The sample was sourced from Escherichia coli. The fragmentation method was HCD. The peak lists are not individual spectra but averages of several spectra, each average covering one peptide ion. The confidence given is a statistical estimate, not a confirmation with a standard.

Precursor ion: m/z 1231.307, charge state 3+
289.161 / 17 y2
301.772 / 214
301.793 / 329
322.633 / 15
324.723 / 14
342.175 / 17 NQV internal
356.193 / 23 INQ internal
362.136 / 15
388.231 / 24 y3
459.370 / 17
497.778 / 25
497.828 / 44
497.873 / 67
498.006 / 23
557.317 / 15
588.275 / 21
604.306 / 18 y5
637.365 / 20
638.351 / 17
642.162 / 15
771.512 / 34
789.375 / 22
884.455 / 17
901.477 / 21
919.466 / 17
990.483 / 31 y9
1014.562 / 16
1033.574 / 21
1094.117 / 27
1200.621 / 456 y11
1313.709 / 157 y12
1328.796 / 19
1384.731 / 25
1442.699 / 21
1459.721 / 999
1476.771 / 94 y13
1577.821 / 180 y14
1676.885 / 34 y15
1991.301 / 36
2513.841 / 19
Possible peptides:
1) LERSPTYWNNAKTVINQVTYLPIASEVTDVNR, probability 0.90
Calculated monoisotopic mass: 3690.9006 Da
Explained intensity: 33%
Cleavages seen: 9 of 31
Protein match: Periplasmic oligopeptide-binding protein OppA (oppA, P23843)
Protein positions: 230-261
Taxon: Escherichia coli
Order not shown by the fragments: L1-Q17, P22-I23, A24-V27, T28-D29, N31-R32